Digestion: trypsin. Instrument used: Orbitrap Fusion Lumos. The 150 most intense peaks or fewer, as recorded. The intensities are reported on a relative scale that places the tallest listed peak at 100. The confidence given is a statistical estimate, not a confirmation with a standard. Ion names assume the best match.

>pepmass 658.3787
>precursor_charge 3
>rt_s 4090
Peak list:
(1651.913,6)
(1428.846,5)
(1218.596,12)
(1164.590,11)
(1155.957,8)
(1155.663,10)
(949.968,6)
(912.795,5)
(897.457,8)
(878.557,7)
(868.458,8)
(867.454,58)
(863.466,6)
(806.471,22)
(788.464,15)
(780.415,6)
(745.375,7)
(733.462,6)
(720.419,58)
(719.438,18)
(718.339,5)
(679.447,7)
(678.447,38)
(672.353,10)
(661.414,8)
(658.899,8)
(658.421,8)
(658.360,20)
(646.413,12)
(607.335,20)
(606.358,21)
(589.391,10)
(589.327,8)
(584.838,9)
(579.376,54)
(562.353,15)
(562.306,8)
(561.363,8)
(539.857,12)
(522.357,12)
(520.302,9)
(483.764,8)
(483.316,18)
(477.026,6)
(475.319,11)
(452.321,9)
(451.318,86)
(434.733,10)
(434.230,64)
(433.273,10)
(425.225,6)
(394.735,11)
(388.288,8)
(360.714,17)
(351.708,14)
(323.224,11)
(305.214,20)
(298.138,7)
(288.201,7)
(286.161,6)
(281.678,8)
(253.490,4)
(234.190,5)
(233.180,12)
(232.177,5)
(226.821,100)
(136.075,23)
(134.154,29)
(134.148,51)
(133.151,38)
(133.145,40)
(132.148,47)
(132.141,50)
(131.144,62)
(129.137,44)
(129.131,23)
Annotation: 451.318: y1; 579.376: y2; 678.447: y3; 878.557: y5; 433.273: b1; 520.302: b2; 607.335: b3; 720.419: b4; 867.454: b5; 561.363: y2-H2O; 562.353: y2-NH3; 281.678: y2-NH3²⁺; 661.414: y3-NH3; 589.327: b3-H2O; 1164.590: b8-H2O; 305.214: tag ion; 129.131: tag reporter; 129.137: tag reporter; 131.144: tag reporter; 132.141: tag reporter; 132.148: tag reporter; 133.145: tag reporter; 133.151: tag reporter; 134.148: tag reporter; 134.154: tag reporter; 452.321: y1 iso1; 679.447: y3 iso1; 868.458: b5 iso1
Top hit: (tmtpro)-QSSLM(ox)VESLVQK(tmtpro)
Chance of being right: 99%
Could also be: none close
Molecular formula: C73[13C]14H151N17[15N]4O27S
Calculated mass: 1972.1160 Da
Explained intensity: 57%
Backbone bonds with an ion: 9 of 11
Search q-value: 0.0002
Precursor neutral mass: 1972.114 Da